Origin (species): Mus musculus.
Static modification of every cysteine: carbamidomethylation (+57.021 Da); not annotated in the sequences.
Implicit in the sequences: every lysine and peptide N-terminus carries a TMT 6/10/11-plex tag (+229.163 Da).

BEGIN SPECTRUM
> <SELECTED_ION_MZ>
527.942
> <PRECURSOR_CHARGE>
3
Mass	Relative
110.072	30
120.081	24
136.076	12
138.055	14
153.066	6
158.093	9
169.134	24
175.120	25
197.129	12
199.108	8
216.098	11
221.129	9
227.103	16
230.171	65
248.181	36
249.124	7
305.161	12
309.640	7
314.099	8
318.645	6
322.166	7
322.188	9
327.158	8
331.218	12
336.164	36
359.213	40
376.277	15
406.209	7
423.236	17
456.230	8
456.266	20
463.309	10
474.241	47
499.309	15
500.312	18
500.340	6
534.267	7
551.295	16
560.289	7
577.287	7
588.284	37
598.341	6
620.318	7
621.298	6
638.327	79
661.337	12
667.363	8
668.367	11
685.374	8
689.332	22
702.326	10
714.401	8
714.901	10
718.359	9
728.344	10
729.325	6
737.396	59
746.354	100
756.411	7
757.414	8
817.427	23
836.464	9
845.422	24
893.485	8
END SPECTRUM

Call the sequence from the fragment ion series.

The neutral mass calculated from the precursor m/z 527.942 and charge 3+ is 1580.804 Da.

Starting from water plus a proton (19.018), the y series reads from the C-terminus:
y1 175.120: +156.102 = R
y2 322.188: +147.068 = F
y3 423.236: +101.048 = T
y4 551.295: +128.059 = Q
y5 638.327: +87.032 = S
y6 737.396: +99.069 = V
y7 836.464: +99.068 = V
y8 893.485: +57.021 = G
MH+ - last y ion: 688.33 = an open gap

b series, N-terminal end first, starting from the mass of a proton (1.007):
b1 359.213: +358.206 = E with the terminal +229.16
b2 474.241: +115.028 = perhaps D
b3 588.284: +114.043 = N
b4 689.332: +101.048 = T
b5 746.354: +57.022 = G
b6 845.422: +99.068 = V

What the steps support is E<gap 115.028>NTGVVSQTFR; they leave the rest open.

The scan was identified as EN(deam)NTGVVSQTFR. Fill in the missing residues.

115.028 = N(deam) (calculated 115.027)
The peptide's calculated mass is 1580.800 Da.

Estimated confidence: 0.95
Fragment matches:
  746.354 b5
  638.327 y5
  230.171 intact tag
  737.396 y6
  474.241 b2
  359.213 b1
  588.284 b3
  175.120 y1
  845.422 b6
  120.081 immonium F
  817.427 a6
  689.332 b4
  423.236 y3
  551.295 y4
  305.161 y2-NH3
  661.337 a4
  331.218 a1
  216.098 NT internal
  728.344 b5-H2O
  158.093 y1-NH3
  322.188 y2
  718.359 a5
  836.464 y7
  221.129 TF-CO internal
  893.485 y8
  456.230 b2-H2O
  406.209 y3-NH3
  534.267 y4-NH3
  560.289 a3
  249.124 TF internal
  620.318 y5-H2O
  729.325 b5-NH3
  621.298 y5-NH3